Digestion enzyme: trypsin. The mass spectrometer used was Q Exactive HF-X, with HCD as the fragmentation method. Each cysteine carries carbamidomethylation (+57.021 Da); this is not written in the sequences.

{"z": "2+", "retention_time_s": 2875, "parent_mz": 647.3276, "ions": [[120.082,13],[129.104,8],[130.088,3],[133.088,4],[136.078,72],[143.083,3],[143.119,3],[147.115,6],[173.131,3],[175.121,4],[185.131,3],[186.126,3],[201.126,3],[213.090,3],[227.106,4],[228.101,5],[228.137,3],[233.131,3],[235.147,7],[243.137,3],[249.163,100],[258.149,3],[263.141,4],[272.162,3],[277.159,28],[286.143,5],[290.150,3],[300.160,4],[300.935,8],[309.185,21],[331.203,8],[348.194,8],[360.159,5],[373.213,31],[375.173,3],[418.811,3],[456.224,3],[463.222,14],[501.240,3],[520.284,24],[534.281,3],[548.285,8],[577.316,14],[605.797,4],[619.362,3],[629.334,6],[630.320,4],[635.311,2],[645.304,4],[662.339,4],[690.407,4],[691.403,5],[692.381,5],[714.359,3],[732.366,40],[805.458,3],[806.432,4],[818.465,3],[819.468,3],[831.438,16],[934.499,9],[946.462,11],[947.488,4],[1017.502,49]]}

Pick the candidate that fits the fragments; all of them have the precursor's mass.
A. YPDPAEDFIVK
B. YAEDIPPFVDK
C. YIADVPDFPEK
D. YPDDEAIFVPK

C = YIADVPDFPEK. Series b and y, matched ions: 1 for A, 1 for B, 11 for C and 1 for D.

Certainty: highly likely
Peak annotations: 147.12 = y1 +K, 373.21 = y3 +PE, 520.28 = y4 +F, 635.31 = y5 +D, 732.37 = y6 +P, 831.44 = y7 +V, 946.46 = y8 +D, 1017.50 = y9 +A, 277.16 = b2 +YI, 348.19 = b3 +A, 463.22 = b4 +D, 129.10 = y1-H2O, 130.09 = y1-NH3, 258.15 = y2-H2O, 714.36 = y6-H2O, 249.16 = a2, 185.13 = internal-IA, 213.09 = internal-PD, 227.11 = internal-PE, 286.14 = internal-ADV, 300.16 = internal-IAD, 360.16 = internal-PDF, 120.08 = imm F, 136.08 = imm Y